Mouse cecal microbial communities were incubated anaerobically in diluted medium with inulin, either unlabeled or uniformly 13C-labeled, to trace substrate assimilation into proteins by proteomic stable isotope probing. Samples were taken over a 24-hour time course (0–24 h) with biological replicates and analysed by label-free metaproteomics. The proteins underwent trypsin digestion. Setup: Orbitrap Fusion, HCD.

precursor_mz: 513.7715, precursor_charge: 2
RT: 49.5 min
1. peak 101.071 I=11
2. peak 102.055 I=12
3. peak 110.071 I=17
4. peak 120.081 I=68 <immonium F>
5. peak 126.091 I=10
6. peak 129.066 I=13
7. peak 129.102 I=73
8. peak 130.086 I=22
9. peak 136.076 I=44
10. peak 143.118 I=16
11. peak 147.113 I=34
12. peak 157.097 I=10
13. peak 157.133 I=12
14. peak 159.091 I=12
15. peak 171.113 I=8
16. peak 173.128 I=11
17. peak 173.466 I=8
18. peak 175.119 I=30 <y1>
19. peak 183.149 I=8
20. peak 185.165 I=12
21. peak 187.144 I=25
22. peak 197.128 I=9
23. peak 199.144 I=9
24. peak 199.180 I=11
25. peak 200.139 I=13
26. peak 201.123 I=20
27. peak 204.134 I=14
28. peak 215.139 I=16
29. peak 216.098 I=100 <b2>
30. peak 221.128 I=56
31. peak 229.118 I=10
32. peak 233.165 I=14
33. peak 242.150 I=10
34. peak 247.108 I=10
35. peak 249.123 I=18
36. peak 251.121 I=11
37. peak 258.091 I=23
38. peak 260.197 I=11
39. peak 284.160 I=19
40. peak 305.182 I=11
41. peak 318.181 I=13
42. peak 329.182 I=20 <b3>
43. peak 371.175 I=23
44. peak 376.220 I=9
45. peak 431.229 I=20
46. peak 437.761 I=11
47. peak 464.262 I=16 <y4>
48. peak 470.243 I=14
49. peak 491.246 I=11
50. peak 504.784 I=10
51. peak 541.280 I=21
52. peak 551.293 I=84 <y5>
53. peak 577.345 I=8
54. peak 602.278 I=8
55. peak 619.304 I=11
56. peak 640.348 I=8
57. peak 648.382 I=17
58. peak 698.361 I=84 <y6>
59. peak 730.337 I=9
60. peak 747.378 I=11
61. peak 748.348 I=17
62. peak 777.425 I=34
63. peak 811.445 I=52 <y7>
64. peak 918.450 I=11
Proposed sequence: TNLFSAAFR
Est. probability: 99%
Mods: none; Formula: C47H71N13O13; Monoisotopic mass: 1025.5294 Da